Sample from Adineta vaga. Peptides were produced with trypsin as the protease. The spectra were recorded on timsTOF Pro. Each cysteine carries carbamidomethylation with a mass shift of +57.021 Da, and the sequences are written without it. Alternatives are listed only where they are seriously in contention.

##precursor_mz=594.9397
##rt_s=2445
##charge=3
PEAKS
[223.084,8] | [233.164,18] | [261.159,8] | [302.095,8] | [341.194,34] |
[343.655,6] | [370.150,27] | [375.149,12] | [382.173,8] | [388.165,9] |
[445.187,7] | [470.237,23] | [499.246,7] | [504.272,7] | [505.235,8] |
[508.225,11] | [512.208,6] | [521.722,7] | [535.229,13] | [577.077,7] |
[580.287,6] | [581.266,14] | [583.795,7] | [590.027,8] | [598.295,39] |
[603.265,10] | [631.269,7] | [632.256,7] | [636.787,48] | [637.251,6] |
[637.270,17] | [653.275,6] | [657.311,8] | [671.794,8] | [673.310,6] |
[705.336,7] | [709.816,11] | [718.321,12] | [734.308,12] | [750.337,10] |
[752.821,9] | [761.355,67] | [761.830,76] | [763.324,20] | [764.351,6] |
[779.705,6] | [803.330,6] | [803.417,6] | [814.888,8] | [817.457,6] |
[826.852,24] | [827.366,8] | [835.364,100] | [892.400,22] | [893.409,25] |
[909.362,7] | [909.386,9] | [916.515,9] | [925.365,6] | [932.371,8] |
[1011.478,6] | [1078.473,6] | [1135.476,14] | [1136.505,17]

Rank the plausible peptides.
LFSYHGWMYQEHGK
Estimated probability: 99%
Alternative assignments: n/a

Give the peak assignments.
835.364 → y13++
761.830 → y12++
761.355 → y6+
636.787 → y10++
598.295 → y5+
341.194 → y3+
370.150 → int(SYH-H2O)
893.409 → y7+ isotope
826.852 → y13-NH3++
470.237 → y4+
892.400 → y7+
233.164 → a2+
581.266 → y5-NH3+
535.229 → int(FSYH)
375.149 → int(GWM)
718.321 → y11++
508.225 → y12+++
752.821 → y12-H2O++
388.165 → int(SYH)
261.159 → b2+
705.336 → b6+
580.287 → y5-H2O+
512.208 → int(HGWM)
1078.473 → y8+